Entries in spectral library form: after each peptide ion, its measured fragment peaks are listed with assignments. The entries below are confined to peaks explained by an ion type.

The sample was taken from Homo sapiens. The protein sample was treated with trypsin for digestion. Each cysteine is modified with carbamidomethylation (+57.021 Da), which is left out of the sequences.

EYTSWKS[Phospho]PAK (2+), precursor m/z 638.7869
297.196: 2 y3-H2O
384.225: 7 y4-H3PO4
394.166: 3 b3
442.210: 3 y7²⁺
464.188: 4 y4-H2O
512.317: 3 y5-H3PO4
574.270: 5 y9²⁺
610.297: 8 y5
649.263: 2 b5-H2O
698.401: 4 y6-H3PO4
785.428: 3 y7-H3PO4
796.377: 3 y6
864.402: 3 b7-H3PO4
883.406: 6 y7
886.493: 6 y8-H3PO4
962.376: 3 b7
984.458: 25 y8
1276.569: 100 prec
Certainty: very strong, 99%

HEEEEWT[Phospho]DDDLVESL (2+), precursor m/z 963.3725
219.137: 7 y2
330.164: 6 y3-H2O
378.144: 4 b3-H2O
447.253: 9 y4
525.194: 23 b4
560.332: 4 y5
654.236: 6 b5
683.716: 26 b10²⁺
691.255: 9 b11-H3PO4²⁺
740.800: 7 b12-H3PO4²⁺
780.774: 8 b12-H2O²⁺
789.789: 16 b12²⁺
805.321: 33 b13-H3PO4²⁺
840.313: 38 b6
854.312: 10 b13²⁺
923.354: 6 b7-H3PO4
954.367: 25 prec-H2O²⁺
1251.387: 5 b9
1366.396: 12 b10
1479.491: 100 b11
1776.628: 32 b14-H2O
1794.646: 39 b14
1925.738: 30 prec
Certainty: very strong, 99%

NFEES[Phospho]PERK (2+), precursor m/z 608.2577
262.119: 3 b2
303.218: 2 y2
391.165: 8 b3
414.249: 2 y3-H2O
428.712: 2 y7-H3PO4²⁺
432.255: 1 y3
502.244: 7 y8-H3PO4²⁺
529.307: 14 y4
589.224: 1 b5-H3PO4
598.329: 1 y5-H3PO4
678.299: 2 y5-H2O
696.309: 7 y5
727.374: 22 y6-H3PO4
807.345: 5 y6-H2O
815.324: 2 b7-H3PO4
825.353: 3 y6
856.418: 11 y7-H3PO4
936.382: 7 y7-H2O
954.397: 6 y7
1003.473: 2 y8-H3PO4
1069.401: 4 b8
1101.464: 6 y8
1215.507: 100 prec
Certainty: very strong, 99%

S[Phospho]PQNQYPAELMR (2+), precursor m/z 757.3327
295.143: 9 b3-H3PO4
393.115: 6 b3
406.174: 6 int. NQY
409.186: 9 b4-H3PO4
419.252: 5 y3
530.277: 7 y4-H2O
548.287: 6 y4
635.228: 8 b5
673.828: 13 y11²⁺
699.349: 6 y6-NH3
700.308: 8 b6-H3PO4
708.338: 100 prec-H3PO4²⁺
716.373: 59 y6
748.824: 7 prec-NH3²⁺
749.322: 12 prec-NH3²⁺ M+1
798.277: 11 b6
879.441: 26 y7
997.426: 6 b9-H3PO4
1007.499: 20 y8
1121.539: 27 y9
Certainty: very strong, 99%